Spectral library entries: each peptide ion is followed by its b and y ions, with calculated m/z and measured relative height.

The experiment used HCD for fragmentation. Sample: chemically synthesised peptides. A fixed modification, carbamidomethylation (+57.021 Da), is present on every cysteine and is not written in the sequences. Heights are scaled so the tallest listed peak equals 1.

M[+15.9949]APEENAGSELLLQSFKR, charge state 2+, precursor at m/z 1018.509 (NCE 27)
(175.119 0.040) <y1>
(219.080 0.040) <b2>
(303.214 0.010) <y2>
(316.133 0.010) <b3>
(445.175 0.020) <b4>
(450.282 0.020) <y3>
(537.314 0.060) <y4>
(574.218 0.030) <b5>
(665.373 0.070) <y5>
(688.261 0.020) <b6>
(731.904 0.010) <y13++>
(759.298 0.040) <b7>
(778.457 0.090) <y6>
(796.426 0.040) <y14++>
(891.541 0.060) <y7>
(909.473 1.000) <y16++>
(944.992 0.040) <y17++>
(1004.625 0.060) <y8>
(1133.668 0.030) <y9>
(1145.478 0.010) <b11>
(1220.700 0.040) <y10>
(1258.562 0.020) <b12>
(1277.721 0.190) <y11>
(1348.758 0.090) <y12>
(1371.646 0.010) <b13>
(1462.801 0.090) <y13>
(1499.705 0.010) <b14>
(1591.844 0.050) <y14>
(1720.886 0.020) <y15>
(1817.939 0.080) <y16>

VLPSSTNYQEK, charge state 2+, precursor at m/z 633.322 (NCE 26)
(213.160 0.050) <b2>
(527.246 1.000) <y9++>
(583.788 0.030) <y10++>
(869.400 0.040) <y7>
(956.432 0.040) <y8>
(1053.485 0.160) <y9>

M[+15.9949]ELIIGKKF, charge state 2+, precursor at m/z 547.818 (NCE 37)
(166.086 0.120) <y1>
(277.085 0.860) <b2>
(294.181 0.580) <y2>
(353.237 0.010) <y6++>
(390.169 1.000) <b3>
(409.779 0.010) <y7++>
(422.276 0.140) <y3>
(465.278 0.010) <b8++>
(479.298 0.430) <y4>
(503.253 0.110) <b4>
(592.382 0.410) <y5>
(705.466 0.280) <y6>
(818.550 0.190) <y7>
(947.592 0.050) <y8>

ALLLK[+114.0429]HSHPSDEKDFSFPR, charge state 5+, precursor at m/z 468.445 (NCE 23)
(185.128 0.540) <b2>
(253.640 0.020) <y4++>
(272.172 0.180) <y2>
(298.213 0.060) <b3>
(327.174 0.030) <y5++>
(384.687 0.030) <y6++>
(419.240 0.130) <y3>
(442.210 1.000) <y11+++>
(448.735 0.040) <y7++>
(506.272 0.290) <y4>
(507.796 0.310) <b8++>
(513.256 0.270) <y8++>
(516.907 0.050) <y13+++>
(562.594 0.250) <y14+++>
(570.770 0.080) <y9++>
(614.286 0.110) <y10++>
(643.306 0.460) <y15+++>
(653.341 0.110) <y5>
(662.812 0.360) <y11++>
(681.001 0.360) <y16+++>
(718.696 0.030) <y17+++>
(768.367 0.080) <y6>

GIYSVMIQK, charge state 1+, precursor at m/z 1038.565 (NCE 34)
(147.113 0.108) <y1>
(171.113 0.162) <b2>
(275.171 0.527) <y2>
(334.176 0.338) <b3>
(388.255 0.635) <y3>
(421.208 0.446) <b4>
(519.296 1.000) <y4>
(520.277 0.351) <b5>
(618.364 0.230) <y5>
(651.317 0.500) <b6>
(705.396 0.203) <y6>
(764.401 0.162) <b7>
(868.460 0.176) <y7>

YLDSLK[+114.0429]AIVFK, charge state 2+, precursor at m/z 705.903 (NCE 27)
(147.113 0.150) <y1>
(277.155 0.370) <b2>
(294.181 0.380) <y2>
(392.182 0.240) <b3>
(393.250 0.300) <y3>
(410.258 0.010) <y6++>
(466.800 0.030) <y7++>
(479.214 0.090) <b4>
(506.334 0.130) <y4>
(510.316 0.070) <y8++>
(559.316 0.030) <b9++>
(567.830 0.370) <y9++>
(577.371 0.260) <y5>
(592.298 0.070) <b5>
(624.372 0.220) <y10++>
(819.509 0.460) <y6>
(834.436 0.120) <b6>
(905.473 0.080) <b7>
(932.593 0.180) <y7>
(1018.557 0.170) <b8>
(1019.625 0.370) <y8>
(1117.625 0.200) <b9>
(1134.652 1.000) <y9>
(1247.736 0.050) <y10>
(1264.694 0.070) <b10>

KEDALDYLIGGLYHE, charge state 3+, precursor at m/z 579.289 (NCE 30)
(148.060 0.010) <y1>
(285.119 0.260) <y2>
(338.158 0.010) <y6++>
(394.701 0.130) <y7++>
(418.195 0.040) <b7++>
(444.209 0.010) <b4>
(448.183 0.120) <y3>
(474.737 0.040) <b8++>
(557.293 0.050) <b5>
(561.267 0.030) <y4>
(618.288 0.200) <y5>
(672.320 0.300) <b6>
(675.310 1.000) <y6>
(788.394 0.360) <y7>
(835.383 0.580) <b7>
(901.478 0.030) <y8>
(948.467 0.540) <b8>
(1175.594 0.010) <b11>

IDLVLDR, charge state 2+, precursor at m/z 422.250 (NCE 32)
(175.119 0.660) <y1>
(229.118 0.450) <b2>
(290.146 0.070) <y2>
(342.202 0.090) <b3>
(403.230 0.510) <y3>
(441.271 0.020) <b4>
(502.298 0.540) <y4>
(615.382 0.930) <y5>
(730.409 1.000) <y6>

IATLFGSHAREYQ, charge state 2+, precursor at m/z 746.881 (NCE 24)
(147.076 0.300) <y1>
(185.128 0.170) <b2>
(286.176 0.400) <b3>
(310.140 0.140) <y2>
(399.260 0.160) <b4>
(439.182 0.030) <y3>
(474.220 0.040) <y8++>
(527.793 0.040) <b10++>
(546.329 0.130) <b5>
(547.754 0.220) <y9++>
(592.315 0.260) <b11++>
(595.283 0.190) <y4>
(603.350 0.030) <b6>
(604.296 0.300) <y10++>
(654.820 1.000) <y11++>
(666.321 0.270) <y5>
(673.846 0.990) <b12++>
(690.339 0.410) <y12++>
(803.379 0.270) <y6>
(827.441 0.130) <b8>
(890.411 0.220) <y7>
(898.478 0.130) <b9>
(947.433 0.940) <y8>
(1054.579 0.060) <b10>
(1094.501 0.800) <y9>
(1183.622 0.110) <b11>
(1207.585 0.130) <y10>
(1308.633 0.130) <y11>
(1346.685 0.120) <b12>

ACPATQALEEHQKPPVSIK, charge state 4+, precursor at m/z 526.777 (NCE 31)
(147.113 0.100) <y1>
(232.075 0.580) <b2>
(260.197 0.030) <y2>
(320.705 0.050) <y6++>
(329.128 0.010) <b3>
(347.229 0.100) <y3>
(400.165 0.030) <b4>
(468.933 0.020) <y12+++>
(492.612 0.010) <y13+++>
(501.213 0.020) <b5>
(517.311 0.120) <y9++>
(543.350 0.040) <y5>
(568.981 0.030) <y15+++>
(581.833 0.110) <y10++>
(625.011 1.000) <y17+++>
(629.271 0.020) <b6>
(640.403 0.440) <y6>
(646.354 0.170) <y11++>
(700.308 0.030) <b7>
(702.896 0.260) <y12++>
(738.414 0.400) <y13++>
(768.498 0.110) <y7>
(802.444 0.110) <y14++>
(852.968 0.460) <y15++>
(888.486 0.260) <y16++>
(896.556 0.060) <y8>
(1033.615 0.020) <y9>
(1162.658 0.020) <y10>

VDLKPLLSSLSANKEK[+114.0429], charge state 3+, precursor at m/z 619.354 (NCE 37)
(131.081 0.100) <y1++>
(215.103 0.350) <b2>
(261.156 0.270) <y1>
(328.187 0.120) <b3>
(390.198 0.210) <y2>
(390.255 0.050) <b7++>
(456.282 0.050) <b4>
(518.293 0.470) <y3>
(553.334 0.040) <b5>
(632.336 0.460) <y4>
(666.419 0.390) <b6>
(703.373 0.400) <y5>
(764.938 0.030) <y13++>
(779.503 0.250) <b7>
(790.405 1.000) <y6>
(866.535 0.140) <b8>
(903.489 0.130) <y7>
(953.567 0.230) <b9>
(990.521 0.070) <y8>
(1077.553 0.070) <y9>
(1400.774 0.050) <y12>

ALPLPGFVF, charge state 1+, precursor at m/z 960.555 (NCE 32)
(166.086 0.010) <y1>
(185.128 0.060) <b2>
(265.155 0.050) <y2>
(282.181 0.320) <b3>
(395.265 0.030) <b4>
(412.223 0.030) <y3>
(549.340 0.020) <b6>
(566.297 1.000) <y5>
(679.381 0.050) <y6>
(696.408 0.040) <b7>
(776.434 0.100) <y7>
(795.476 0.030) <b8>

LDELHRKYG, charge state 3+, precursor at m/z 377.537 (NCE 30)
(229.118 0.040) <b2>
(239.103 0.110) <y2>
(330.682 0.310) <y5++>
(358.161 0.010) <b3>
(367.198 0.050) <y3>
(382.706 0.010) <b6++>
(387.224 0.420) <y6++>
(451.746 0.240) <y7++>
(509.259 1.000) <y8++>
(523.299 0.200) <y4>
(660.358 0.420) <y5>
(773.442 0.170) <y6>